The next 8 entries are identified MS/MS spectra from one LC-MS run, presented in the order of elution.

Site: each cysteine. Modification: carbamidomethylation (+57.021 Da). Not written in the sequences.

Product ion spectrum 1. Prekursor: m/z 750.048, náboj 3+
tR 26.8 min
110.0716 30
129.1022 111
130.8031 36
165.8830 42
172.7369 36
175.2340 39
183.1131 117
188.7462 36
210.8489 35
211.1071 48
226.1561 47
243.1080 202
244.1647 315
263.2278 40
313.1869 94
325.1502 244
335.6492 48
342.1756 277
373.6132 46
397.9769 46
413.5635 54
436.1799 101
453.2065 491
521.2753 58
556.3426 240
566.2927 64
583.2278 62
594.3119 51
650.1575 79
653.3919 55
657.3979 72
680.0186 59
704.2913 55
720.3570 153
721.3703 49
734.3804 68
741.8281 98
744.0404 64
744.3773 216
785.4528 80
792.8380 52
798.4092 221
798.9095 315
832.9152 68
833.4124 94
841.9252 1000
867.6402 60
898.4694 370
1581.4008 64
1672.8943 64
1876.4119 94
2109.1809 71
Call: [Gln->pyro-Glu]-QVNQISGAHNTSDKQTPSKPK - 99%
Fragment ions: 110.0716 Imm-H, 129.1022 y1-18, 183.1131 a2, 211.1071 b2, 226.1561 y2-18, 243.1080 internal NQ, 244.1647 y2, 313.1869 internal PSK, 325.1502 b3, 342.1756 internal VNQ, 436.1799 b4-17, 453.2065 b4, 556.3426 y5, 566.2927 b5, 657.3979 y6, 680.0186 y19(3+), 734.3804 y13(2+), 744.0404 prec-18(3+), 744.3773 prec-17(3+), 785.4528 y7, 798.4092 y15(2+), 798.9095 y15(2+) 13C, 832.9152 y16-18(2+), 833.4124 y16-17(2+), 841.9252 y16(2+), 898.4694 y17(2+)

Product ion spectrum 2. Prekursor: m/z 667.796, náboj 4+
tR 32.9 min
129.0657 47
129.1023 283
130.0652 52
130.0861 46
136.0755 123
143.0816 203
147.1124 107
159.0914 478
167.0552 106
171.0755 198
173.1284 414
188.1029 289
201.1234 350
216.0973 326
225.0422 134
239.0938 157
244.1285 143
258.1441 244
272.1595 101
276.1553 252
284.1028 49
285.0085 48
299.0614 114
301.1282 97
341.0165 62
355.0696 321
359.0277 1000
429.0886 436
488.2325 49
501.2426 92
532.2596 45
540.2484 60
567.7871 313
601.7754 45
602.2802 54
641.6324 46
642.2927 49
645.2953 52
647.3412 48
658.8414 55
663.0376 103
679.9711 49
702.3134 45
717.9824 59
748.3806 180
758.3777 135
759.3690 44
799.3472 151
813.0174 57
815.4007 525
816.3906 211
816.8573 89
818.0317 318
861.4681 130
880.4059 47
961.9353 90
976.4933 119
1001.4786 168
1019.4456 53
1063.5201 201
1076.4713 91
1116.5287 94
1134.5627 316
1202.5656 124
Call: NTGGWNDYKNNNSSNWGGGRPDEK as its M+1 isotope - 90%
Fragment ions: 129.1023 y1-18, 130.0861 y1-17, 136.0755 Imm-Y, 147.1124 y1, 159.0914 Imm-W, 188.1029 a2, 216.0973 b2, 258.1441 y2-18, 276.1553 y2, 301.1282 internal GGW, 488.2325 y4, 501.2426 y9(2+), 601.7754 y11(2+), 602.2802 y11(2+) 13C, 641.6324 y17(3+), 645.2953 y12(2+), 663.0376 prec-18(4+), 679.9711 y18(3+), 702.3134 y13(2+), 717.9824 y19(3+), 758.3777 y7, 815.4007 y8, 818.0317 y22(3+), 880.4059 y16(2+), 961.9353 y17(2+), 1001.4786 y9, 1019.4456 y18(2+), 1076.4713 y19(2+), 1202.5656 y11

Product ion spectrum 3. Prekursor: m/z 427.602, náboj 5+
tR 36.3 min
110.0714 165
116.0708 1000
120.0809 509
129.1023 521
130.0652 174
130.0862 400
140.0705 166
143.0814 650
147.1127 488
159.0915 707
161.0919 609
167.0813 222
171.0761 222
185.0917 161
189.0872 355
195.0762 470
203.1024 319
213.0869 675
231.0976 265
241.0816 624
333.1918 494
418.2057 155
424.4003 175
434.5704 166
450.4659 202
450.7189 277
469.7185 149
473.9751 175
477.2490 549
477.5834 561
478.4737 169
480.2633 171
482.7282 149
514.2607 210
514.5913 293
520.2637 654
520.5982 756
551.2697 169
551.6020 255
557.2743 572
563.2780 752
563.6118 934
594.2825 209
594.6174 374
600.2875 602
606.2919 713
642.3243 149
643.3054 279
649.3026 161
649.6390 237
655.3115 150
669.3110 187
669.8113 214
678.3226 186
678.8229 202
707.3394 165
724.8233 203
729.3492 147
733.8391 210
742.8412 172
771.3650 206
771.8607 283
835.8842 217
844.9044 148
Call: STEEEEERLEREHFWK - 99%
Fragment ions: 110.0714 Imm-H, 120.0809 Imm-F, 129.1023 y1-18, 130.0862 y1-17, 147.1127 y1, 159.0915 Imm-W, 161.0919 a2, 171.0761 b2-18, 189.0872 b2, 333.1918 y2, 477.2490 y10(3+), 477.5834 y10(3+) 13C, 480.2633 y3, 520.2637 y11(3+), 520.5982 y11(3+) 13C, 563.2780 y12(3+), 563.6118 y12(3+) 13C, 600.2875 y4-17, 606.2919 y13(3+), 649.3026 y14(3+), 649.6390 y14(3+) 13C

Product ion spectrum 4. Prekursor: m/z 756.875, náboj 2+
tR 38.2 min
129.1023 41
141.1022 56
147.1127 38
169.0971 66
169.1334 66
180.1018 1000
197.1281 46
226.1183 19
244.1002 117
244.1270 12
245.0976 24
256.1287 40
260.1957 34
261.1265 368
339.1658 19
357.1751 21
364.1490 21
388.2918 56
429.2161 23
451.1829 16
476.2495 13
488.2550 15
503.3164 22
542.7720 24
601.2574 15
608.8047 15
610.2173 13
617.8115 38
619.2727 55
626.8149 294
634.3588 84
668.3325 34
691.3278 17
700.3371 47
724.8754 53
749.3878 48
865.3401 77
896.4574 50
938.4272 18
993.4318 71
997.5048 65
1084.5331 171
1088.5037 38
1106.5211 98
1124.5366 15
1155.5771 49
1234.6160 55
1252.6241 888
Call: IM[Oxidation]PASTFDMDKLK - 99%
Fragment ions: 129.1023 y1-18, 141.1022 internal PA-28, 147.1127 y1, 169.0971 internal PA, 197.1281 b2-64, 244.1270 internal DK, 245.0976 internal M[Oxidation]P, 256.1287 internal PAS, 260.1957 y2, 261.1265 b2, 357.1751 internal PAST, 364.1490 internal TFD, 388.2918 y3, 429.2161 b4, 451.1829 internal STFD, 488.2550 internal MDKL, 503.3164 y4, 542.7720 y9(2+), 617.8115 y11-18(2+), 619.2727 internal PASTFD, 626.8149 y11(2+), 634.3588 y5, 668.3325 y12-64(2+), 691.3278 y12-18(2+), 700.3371 y12(2+), 724.8754 prec-64(2+), 749.3878 y6, 896.4574 y7, 997.5048 y8, 1084.5331 y9, 1155.5771 y10, 1234.6160 y11-18, 1252.6241 y11

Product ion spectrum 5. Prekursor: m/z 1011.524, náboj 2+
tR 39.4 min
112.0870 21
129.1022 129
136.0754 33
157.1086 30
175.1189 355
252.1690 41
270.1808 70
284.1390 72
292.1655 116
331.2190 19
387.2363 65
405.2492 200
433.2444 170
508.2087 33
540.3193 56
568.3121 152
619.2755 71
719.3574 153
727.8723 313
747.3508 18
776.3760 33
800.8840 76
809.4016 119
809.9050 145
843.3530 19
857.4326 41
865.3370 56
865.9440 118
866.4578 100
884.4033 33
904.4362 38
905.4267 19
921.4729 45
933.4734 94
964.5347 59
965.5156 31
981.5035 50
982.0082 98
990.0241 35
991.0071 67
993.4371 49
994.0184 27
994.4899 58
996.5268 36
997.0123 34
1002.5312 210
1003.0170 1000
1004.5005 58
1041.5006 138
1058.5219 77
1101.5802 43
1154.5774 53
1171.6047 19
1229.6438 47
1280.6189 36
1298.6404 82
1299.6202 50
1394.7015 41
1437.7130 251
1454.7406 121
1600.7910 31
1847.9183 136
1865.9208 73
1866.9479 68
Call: YKLYPWIHQFSNNRR - 99%
Fragment ions: 112.0870 Imm-R-17, 136.0754 Imm-Y, 157.1086 y1-18, 175.1189 y1, 284.1390 internal PW, 292.1655 b2, 331.2190 y2, 387.2363 b3-18, 405.2492 b3, 540.3193 a4, 568.3121 b4, 719.3574 y11-17(2+), 727.8723 y11(2+), 776.3760 y6-17, 800.8840 y12-17(2+), 809.4016 y12(2+), 809.9050 y12(2+) 13C, 857.4326 y13-17(2+), 865.9440 y13(2+), 904.4362 y7-17, 921.4729 y7, 964.5347 b7, 1003.0170 prec-17(2+), 1041.5006 y8-17, 1058.5219 y8, 1101.5802 b8, 1154.5774 y9-17, 1171.6047 y9, 1229.6438 b9, 1437.7130 y11-17, 1454.7406 y11, 1847.9183 b14

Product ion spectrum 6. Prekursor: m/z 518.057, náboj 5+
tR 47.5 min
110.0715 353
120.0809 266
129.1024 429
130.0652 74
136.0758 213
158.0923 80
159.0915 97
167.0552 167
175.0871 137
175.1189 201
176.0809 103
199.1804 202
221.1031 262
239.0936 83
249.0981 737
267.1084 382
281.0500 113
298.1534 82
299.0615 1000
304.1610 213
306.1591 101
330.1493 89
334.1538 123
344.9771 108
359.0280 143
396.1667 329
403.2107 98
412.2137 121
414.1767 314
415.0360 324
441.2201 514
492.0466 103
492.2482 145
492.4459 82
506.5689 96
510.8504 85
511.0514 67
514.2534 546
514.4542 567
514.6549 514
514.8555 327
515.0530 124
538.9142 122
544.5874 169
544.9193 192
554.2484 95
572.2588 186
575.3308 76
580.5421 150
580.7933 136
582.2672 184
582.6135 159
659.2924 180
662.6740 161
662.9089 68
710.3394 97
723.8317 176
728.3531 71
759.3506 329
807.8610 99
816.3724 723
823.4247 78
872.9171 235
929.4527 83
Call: EHFWKIINAFRYYGTSMHER as its M+1 isotope - 90%
Fragment ions: 110.0715 Imm-H, 120.0809 Imm-F, 136.0758 Imm-Y, 158.0923 y1-17, 159.0915 Imm-W, 175.1189 y1, 249.0981 b2-18, 267.1084 b2, 304.1610 y2, 306.1591 internal FW-28, 330.1493 y5(2+), 334.1538 internal FW, 396.1667 b3-18, 412.2137 b6-18(2+), 414.1767 b3, 441.2201 y3, 492.0466 y19(5+), 492.2482 y19(5+) 13C, 492.4459 y19(5+) 13C2, 506.5689 y12(3+), 514.2534 prec-18(5+), 514.4542 prec-17(5+), 514.6549 prec-17(5+) 13C, 514.8555 prec-17(5+) 13C2, 515.0530 prec-17(5+) 13C3, 544.5874 y13(3+), 544.9193 y13(3+) 13C, 554.2484 y4-18, 572.2588 y4, 575.3308 internal FWKI, 659.2924 y5, 662.6740 y16(3+), 710.3394 b5-18, 723.8317 y11(2+), 728.3531 b5, 759.3506 y12(2+), 807.8610 y13-17(2+), 816.3724 y13(2+), 823.4247 b6-18, 872.9171 y14(2+), 929.4527 y15(2+)

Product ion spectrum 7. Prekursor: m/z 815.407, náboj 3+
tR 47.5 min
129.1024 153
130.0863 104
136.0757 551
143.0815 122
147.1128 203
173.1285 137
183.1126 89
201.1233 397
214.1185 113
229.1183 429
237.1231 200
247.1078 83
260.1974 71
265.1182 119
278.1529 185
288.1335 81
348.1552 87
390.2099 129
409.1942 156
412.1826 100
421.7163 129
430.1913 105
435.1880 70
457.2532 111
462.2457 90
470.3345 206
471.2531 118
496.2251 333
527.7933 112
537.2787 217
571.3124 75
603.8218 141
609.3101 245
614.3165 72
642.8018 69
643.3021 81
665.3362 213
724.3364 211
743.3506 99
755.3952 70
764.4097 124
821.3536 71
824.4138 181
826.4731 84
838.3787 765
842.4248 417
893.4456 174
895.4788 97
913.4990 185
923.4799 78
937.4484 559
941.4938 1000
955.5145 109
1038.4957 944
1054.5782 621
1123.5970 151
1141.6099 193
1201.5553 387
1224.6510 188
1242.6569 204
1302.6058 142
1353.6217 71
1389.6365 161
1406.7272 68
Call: VEVEK[Acetyl]ESVLSTYTVNDLSMMK - 85%; or [Acetyl]-VEVEKESVLSTYTVNDLSMMK - 5%
Fragment ions, assuming the first: 129.1024 y1-18, 130.0863 y1-17, 136.0757 Imm-Y, 147.1128 y1, 201.1233 a2, 214.1185 internal VN, 229.1183 b2, 237.1231 internal TY-28, 247.1078 internal TY-18, 265.1182 internal TY, 278.1529 y2, 409.1942 y3, 430.1913 internal TVND, 496.2251 y4, 609.3101 y5, 642.8018 y11-18(2+), 643.3021 y11-18(2+) 13C, 724.3364 y6, 743.3506 y13-17(2+), 821.3536 y7-17, 838.3787 y7, 937.4484 y8, 1038.4957 y9, 1201.5553 y10, 1302.6058 y11, 1389.6365 y12

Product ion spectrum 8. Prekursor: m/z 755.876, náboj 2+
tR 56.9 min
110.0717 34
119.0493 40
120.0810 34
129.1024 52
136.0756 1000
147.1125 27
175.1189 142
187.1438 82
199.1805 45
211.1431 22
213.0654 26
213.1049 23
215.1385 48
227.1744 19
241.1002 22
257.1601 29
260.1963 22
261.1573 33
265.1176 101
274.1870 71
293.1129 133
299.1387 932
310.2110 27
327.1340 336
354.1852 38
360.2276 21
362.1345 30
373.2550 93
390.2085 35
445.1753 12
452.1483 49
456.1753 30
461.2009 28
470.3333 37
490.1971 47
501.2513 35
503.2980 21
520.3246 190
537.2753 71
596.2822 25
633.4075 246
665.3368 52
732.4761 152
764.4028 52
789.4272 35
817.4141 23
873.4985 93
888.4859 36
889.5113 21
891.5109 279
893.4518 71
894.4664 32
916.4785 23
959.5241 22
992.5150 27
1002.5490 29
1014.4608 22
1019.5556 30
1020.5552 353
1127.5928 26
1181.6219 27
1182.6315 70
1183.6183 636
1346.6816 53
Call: YYYECVLFVVR - 99%
Fragment ions: 120.0810 Imm-F, 136.0756 Imm-Y, 175.1189 y1, 257.1601 y2-17, 261.1573 internal LF, 265.1176 internal YE-28, 274.1870 y2, 293.1129 internal YE, 299.1387 a2, 327.1340 b2, 360.2276 internal VLF, 373.2550 y3, 456.1753 internal YYE, 490.1971 b3, 503.2980 y4-17, 520.3246 y4, 633.4075 y5, 665.3368 y10-18(2+), 732.4761 y6

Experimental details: Species: Homo sapiens. Digest: trypsin. Ions fragmented via HCD.